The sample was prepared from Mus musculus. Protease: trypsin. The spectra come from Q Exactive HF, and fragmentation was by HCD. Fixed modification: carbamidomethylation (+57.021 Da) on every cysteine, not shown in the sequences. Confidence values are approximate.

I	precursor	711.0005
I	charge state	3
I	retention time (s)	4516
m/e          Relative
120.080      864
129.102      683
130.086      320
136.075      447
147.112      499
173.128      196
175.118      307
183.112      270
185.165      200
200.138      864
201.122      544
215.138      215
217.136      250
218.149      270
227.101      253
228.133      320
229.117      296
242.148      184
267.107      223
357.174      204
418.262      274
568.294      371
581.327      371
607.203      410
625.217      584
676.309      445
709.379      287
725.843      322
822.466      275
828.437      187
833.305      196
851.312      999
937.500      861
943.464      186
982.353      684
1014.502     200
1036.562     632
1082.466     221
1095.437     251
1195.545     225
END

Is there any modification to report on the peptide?
The answer is no.

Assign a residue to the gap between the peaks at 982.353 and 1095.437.
Measured gap 113.084 versus residue mass 113.084: a match to leucine or isoleucine (L/I).

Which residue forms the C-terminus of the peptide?
The residue is lysine (K).

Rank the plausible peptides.
EHENDPEMLVDLQYSLAK - 99%

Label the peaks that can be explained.
147.112: y1; 218.149: y2; 418.262: y4; 581.327: y5; 709.379: y6; 822.466: y7; 937.500: y8; 1036.562: y9; 267.107: b2; 625.217: b5; 851.312: b7; 982.353: b8; 1095.437: b9; 129.102: y1-H2O; 130.086: y1-NH3; 200.138: y2-H2O; 201.122: y2-NH3; 607.203: b5-H2O; 833.305: b7-H2O; 227.101: int(PE); 229.117: int(DL); 242.148: int(LQ); 357.174: int(DLQ); 136.075: immonium Y

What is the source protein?
Dedicator of cytokinesis protein 9 (Dock9, Q8BIK4), residues 1597 to 1614.

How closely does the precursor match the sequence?
A theoretical m/z of 711.0053 puts the error at -6.7 ppm.

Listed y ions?
y1, y2, y4, y5, y6, y7, y8 and y9.

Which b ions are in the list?
b2, b5, b7, b8 and b9.